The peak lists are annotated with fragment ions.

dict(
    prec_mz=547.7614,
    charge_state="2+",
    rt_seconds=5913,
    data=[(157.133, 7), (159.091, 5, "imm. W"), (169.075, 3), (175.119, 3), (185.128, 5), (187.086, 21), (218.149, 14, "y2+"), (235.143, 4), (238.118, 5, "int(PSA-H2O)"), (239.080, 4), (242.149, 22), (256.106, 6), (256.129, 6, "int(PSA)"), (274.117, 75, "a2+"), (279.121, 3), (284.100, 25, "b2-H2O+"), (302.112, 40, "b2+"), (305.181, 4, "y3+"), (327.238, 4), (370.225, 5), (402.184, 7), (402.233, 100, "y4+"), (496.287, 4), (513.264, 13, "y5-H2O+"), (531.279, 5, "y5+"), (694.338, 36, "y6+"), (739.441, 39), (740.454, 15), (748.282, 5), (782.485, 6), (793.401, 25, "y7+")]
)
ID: DWVYEPSAK (0.99)
Mods: none
Molecular formula: C51H71N11O16
Bond coverage: 6 of 8
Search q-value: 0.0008
Precursor neutral mass: 1093.508 Da
Order not fixed by the main ion series: D1-W2, A8-K9

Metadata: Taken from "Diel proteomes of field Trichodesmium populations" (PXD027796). The sample: organism: Trichodesmium; material: colonies of mixed morphology; setting: open ocean surface, subtropical Atlantic; extract: SDS protein extract, tryptic digest. Proteins were subjected to digestion with trypsin. For these measurements the instrument was Q Exactive HF.